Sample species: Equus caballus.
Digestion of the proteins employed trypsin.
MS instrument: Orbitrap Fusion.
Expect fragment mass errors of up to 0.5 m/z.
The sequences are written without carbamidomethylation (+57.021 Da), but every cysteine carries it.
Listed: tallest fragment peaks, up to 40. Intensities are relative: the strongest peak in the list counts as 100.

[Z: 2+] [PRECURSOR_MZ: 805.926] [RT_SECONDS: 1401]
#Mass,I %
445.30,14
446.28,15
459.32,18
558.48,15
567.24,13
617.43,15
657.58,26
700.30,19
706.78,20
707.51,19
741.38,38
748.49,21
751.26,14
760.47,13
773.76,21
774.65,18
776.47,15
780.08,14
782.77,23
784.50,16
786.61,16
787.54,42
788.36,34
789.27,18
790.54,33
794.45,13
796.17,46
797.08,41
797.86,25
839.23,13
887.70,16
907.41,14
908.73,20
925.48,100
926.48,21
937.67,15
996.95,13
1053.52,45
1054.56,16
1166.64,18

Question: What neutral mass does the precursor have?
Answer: Computed: 1609.837 Da. Method: (m/z − 1.00728) × 2.

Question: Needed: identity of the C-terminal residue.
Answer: The residue is lysine (K).

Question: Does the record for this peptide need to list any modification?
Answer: No modification to report.

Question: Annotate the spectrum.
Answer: 567.24 (y4) | 925.48 (y7 +PTC) | 1053.52 (y8 +K) | 1166.64 (y9 +I) | 657.58 (y10 2+ +F) | 445.30 (b4) | 558.48 (b5 +I) | 907.41 (y7-H2O) | 926.48 (y7 isotope) | 1054.56 (y8 isotope)

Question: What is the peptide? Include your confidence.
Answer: VVVFIKPTCPYCK (prob. 99%)

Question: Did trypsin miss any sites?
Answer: No, none.

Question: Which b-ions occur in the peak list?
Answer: b4 and b5.